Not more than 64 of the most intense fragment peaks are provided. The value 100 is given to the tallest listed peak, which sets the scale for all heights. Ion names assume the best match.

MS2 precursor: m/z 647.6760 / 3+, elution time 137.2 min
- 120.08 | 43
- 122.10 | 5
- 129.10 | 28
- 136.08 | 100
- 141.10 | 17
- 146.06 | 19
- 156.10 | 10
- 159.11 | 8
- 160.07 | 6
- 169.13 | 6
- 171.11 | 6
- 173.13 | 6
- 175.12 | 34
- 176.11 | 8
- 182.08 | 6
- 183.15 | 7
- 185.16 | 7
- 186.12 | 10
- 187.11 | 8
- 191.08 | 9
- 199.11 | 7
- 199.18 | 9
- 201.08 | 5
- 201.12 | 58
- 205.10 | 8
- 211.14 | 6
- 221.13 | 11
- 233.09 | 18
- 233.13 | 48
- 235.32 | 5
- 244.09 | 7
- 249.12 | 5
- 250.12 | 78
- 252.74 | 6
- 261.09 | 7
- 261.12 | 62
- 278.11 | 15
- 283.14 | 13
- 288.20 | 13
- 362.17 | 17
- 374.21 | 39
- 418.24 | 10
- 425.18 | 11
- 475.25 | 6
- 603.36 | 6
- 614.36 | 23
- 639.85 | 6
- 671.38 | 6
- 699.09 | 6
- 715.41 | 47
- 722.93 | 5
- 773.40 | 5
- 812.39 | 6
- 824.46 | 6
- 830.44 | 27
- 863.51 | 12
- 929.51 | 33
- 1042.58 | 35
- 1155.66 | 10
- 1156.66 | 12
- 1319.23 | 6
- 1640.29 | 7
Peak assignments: 175.12 y1; 418.24 y3; 614.36 y5; 715.41 y6; 830.44 y7; 929.51 y8; 1042.58 y9; 1155.66 y10; 278.11 b2; 425.18 b3; 261.09 b2-NH3; 250.12 a2; 171.11 int TP-CO; 199.11 int TP; 221.13 int FT-CO; 233.13 int PY-CO; 249.12 int FT; 261.12 int PY; 362.17 int TPY; 374.21 int PYI; 475.25 int TPYI; 120.08 Imm-F; 136.08 Imm-Y; 1156.66 y10 13C
Leading candidate: NYFTPYIIVDTPVKDR
Confidence: firm
Modified residues: none
Theoretical neutral mass: 1940.0044 Da
Share of listed intensity explained: 64%
Bond coverage: 10 of 15
From protein: 2',3'-cyclic-nucleotide 2'-phosphodiesterase/3'-nucleotidase (cpdB, B4F2Y1)
Position in protein: 152-167
Observed mass: 1940.006 Da
Order not fixed by the main ion series: N1-Y2, T4-Y6, P12-V13, K14-D15

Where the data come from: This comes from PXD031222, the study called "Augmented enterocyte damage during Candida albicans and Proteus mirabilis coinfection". The study's record names Candida albicans and Proteus mirabilis HI4320. Recorded for this sample: strain: HI4320; medium: KBM cell culture medium; treatment: none (unconditioned medium); time: 5 h. The protease used was trypsin. The measurements were made on Q Exactive HF.